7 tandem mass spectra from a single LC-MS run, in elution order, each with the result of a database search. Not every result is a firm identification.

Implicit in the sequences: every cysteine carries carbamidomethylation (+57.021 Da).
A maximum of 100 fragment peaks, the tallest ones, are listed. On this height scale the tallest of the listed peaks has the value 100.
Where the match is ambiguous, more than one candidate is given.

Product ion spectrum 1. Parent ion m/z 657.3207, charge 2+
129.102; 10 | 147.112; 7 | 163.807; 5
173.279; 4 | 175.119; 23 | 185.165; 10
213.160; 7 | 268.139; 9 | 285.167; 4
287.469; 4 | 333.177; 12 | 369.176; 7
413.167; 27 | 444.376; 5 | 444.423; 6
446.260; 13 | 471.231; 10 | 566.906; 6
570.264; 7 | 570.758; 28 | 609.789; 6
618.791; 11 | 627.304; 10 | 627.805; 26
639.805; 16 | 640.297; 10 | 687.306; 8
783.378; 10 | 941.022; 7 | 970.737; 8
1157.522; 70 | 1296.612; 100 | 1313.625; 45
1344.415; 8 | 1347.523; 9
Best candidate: none found

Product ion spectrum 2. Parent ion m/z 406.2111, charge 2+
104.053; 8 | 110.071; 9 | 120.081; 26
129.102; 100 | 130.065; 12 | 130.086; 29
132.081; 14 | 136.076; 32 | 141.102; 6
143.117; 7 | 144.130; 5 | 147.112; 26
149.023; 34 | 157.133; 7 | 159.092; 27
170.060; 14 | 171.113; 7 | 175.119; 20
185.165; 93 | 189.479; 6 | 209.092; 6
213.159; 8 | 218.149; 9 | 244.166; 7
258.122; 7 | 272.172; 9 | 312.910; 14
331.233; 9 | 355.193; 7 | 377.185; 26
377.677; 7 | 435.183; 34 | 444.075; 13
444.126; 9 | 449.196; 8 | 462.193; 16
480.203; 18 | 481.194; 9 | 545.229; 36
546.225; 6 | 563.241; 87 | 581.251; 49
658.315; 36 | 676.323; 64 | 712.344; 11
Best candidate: no reliable match

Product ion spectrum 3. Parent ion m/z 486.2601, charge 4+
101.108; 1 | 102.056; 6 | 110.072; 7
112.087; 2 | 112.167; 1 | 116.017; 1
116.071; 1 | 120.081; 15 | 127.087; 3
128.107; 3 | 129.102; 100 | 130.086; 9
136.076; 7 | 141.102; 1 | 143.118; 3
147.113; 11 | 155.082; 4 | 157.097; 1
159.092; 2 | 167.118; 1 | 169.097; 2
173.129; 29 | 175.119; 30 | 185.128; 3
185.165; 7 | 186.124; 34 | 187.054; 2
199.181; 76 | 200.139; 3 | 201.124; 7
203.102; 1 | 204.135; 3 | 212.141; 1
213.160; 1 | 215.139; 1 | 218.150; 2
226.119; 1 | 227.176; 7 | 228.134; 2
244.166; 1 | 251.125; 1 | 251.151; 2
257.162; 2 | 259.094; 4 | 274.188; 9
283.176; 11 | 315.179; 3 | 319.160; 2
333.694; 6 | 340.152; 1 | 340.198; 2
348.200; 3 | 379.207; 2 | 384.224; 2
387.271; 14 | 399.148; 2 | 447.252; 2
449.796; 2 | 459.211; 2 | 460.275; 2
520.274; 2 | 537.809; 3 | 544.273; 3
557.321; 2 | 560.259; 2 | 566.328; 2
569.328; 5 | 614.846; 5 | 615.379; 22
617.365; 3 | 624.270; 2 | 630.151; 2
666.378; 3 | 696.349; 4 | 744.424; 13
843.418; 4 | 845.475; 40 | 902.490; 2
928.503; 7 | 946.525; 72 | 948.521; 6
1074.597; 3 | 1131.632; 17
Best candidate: no reliable match
Seems to contain ions of: IIPGKTTEEVLVR, 3+, precursor 485.62. Ions: y1 175.119, b2 227.176, y2 274.188, y3 387.271, y5 615.379, y6 744.424, y7 845.475, y8 946.525, y10 1131.632

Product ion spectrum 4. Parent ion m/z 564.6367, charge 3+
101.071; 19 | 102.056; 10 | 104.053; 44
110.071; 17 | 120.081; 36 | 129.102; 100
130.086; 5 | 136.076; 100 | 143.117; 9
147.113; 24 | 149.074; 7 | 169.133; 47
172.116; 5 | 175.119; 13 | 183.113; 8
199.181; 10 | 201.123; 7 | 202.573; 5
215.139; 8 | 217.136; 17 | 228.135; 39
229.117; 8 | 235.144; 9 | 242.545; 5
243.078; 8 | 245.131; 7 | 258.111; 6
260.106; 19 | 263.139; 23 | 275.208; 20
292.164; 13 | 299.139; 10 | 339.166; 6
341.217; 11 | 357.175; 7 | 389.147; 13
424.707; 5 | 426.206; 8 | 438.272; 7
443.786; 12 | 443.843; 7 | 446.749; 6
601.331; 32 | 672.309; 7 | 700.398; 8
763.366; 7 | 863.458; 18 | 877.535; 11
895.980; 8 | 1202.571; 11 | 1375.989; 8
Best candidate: none found
Seems to contain ions of: GGLLMQEVYVYYKK, 3+, precursor 564.30. Ions: y1 147.113, b3 228.135, y2 275.208, b4 341.217, y3 438.272, y4 601.331, y5 700.398

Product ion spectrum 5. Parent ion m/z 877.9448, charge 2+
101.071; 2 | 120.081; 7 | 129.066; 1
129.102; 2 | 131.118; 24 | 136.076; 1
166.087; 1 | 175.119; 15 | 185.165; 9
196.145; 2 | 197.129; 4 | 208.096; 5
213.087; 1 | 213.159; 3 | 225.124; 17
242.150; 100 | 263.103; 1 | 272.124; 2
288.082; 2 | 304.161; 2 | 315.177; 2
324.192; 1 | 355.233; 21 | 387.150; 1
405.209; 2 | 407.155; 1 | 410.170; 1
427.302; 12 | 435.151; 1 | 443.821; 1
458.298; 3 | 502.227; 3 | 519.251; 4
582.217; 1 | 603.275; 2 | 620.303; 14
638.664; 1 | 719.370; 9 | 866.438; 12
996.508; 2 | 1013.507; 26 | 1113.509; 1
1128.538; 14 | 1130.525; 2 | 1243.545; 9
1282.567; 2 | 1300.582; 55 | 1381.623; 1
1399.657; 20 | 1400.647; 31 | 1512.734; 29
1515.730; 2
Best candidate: no confident match
Seems to contain ions of: IQIVGDDFFVTNTER, 2+, precursor 877.44. Ions: y1 175.119, b2 242.150, y2 304.161, b3 355.233, y3 405.209, y4 519.251, y5 620.303, y6 719.370, y7 866.438, y8 1013.507, y9 1128.538, y11 1300.582, y12 1399.657, y13 1512.734

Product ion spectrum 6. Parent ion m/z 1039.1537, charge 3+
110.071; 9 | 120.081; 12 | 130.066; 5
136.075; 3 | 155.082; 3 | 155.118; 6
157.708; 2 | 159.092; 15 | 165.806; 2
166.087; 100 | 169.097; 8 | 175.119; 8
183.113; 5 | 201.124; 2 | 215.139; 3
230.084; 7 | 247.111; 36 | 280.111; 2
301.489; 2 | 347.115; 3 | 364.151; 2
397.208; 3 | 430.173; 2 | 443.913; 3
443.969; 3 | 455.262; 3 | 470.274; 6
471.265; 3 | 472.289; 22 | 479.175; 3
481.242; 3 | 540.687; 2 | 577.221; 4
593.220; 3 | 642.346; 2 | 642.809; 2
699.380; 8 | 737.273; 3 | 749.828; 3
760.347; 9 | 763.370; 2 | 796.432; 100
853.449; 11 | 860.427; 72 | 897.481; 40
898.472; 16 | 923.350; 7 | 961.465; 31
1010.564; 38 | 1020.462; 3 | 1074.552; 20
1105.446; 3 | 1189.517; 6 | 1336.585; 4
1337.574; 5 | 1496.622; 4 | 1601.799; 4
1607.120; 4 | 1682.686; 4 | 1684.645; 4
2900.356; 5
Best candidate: VM(ox)WCFYEHPAIDFTDIITPGSM(ox)PSLR
Chance of being right: 0.90
Identified fragments:
Imm-H: 110.071
Imm-F: 120.081
Imm-Y: 136.075
Imm-W: 159.092
y1: 175.119
b2-CH4SO: 183.113
b2: 247.111
DFT internal: 364.151
PAID internal: 397.208
YEH internal: 430.173
y4-NH3: 455.262
y4: 472.289
DFTD internal: 479.175
y9++: 481.242
b4: 593.220
y7-CH4SO: 699.380
y7: 763.370
y8-CH4SO: 796.432
y8: 860.427
y9-CH4SO: 897.481
y9: 961.465
y10-CH4SO: 1010.564
y10: 1074.552

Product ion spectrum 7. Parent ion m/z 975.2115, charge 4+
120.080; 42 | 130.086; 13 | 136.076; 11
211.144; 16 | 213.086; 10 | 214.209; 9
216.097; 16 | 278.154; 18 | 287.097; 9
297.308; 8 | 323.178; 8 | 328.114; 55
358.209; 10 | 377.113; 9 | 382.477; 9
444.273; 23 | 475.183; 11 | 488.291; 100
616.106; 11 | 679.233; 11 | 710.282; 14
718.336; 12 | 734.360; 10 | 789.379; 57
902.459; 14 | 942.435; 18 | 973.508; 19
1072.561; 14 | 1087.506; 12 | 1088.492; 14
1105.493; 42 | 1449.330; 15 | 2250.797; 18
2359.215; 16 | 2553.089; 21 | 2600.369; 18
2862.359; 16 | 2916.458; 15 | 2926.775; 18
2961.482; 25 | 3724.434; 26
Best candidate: DGGM(ox)ITHITYPDDFMSQQETTISQIVALADDPLMK
Chance of being right: 0.90
Identified fragments:
Imm-F: 120.080
y1-NH3: 130.086
Imm-Y: 136.076
PL internal: 211.144
PD internal: 213.086
SQ internal: 216.097
y2: 278.154
PDD internal: 328.114
b4: 377.113
PDDF internal: 475.183
y4: 488.291
b7-H2O: 710.282
y6: 718.336
y7: 789.379
y8: 902.459
b9: 942.435
y9: 973.508
y10: 1072.561
b10-H2O: 1087.506
b10: 1105.493

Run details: Experimental condition: material: cell pellet. Proteolytic enzyme: trypsin. Instrument | Q Exactive.